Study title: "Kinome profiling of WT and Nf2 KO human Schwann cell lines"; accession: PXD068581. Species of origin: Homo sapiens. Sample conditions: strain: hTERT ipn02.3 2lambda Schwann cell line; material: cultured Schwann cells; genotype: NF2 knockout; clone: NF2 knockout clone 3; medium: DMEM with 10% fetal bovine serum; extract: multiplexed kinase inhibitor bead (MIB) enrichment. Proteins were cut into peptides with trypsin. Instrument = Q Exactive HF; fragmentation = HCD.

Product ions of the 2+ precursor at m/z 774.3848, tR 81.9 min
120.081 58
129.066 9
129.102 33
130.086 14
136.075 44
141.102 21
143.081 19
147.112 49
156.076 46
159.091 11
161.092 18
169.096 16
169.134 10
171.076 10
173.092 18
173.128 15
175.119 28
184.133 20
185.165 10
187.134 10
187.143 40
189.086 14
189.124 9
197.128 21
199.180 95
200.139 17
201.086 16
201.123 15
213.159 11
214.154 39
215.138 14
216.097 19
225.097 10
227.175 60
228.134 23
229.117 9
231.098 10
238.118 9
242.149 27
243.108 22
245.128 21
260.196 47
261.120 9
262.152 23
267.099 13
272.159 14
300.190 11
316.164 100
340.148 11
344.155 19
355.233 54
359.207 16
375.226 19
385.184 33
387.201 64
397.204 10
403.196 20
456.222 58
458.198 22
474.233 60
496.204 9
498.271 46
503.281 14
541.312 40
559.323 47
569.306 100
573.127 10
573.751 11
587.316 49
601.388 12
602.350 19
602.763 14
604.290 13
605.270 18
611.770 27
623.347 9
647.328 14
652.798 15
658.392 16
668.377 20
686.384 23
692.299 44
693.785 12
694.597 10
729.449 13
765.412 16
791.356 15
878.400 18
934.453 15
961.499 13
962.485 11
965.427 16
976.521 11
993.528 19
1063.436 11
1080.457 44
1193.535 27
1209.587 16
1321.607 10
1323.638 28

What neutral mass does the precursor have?
1546.755 Da, from (m/z − 1.00728) × 2.

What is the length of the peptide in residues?
14 residues long.

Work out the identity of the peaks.
156.076 is y1 +H | 243.108 is y2 +S | 344.155 is y3 +T | 458.198 is y4 +N | 605.270 is y5 +F | 692.299 is y6 +S | 791.356 is y7 +V | 878.400 is y8 +S | 965.427 is y9 +S | 1080.457 is y10 +D | 1193.535 is y11 +I | 1321.607 is y12 +Q | 227.175 is b2 +IL | 355.233 is b3 +Q | 225.097 is y2-H2O | 1063.436 is y10-NH3 | 652.798 is y12-NH3²⁺ | 199.180 is a2 | 120.081 is Imm-F

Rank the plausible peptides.
ILQIDSSVSFNTSH (almost certain)

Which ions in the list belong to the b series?
b2 and b3.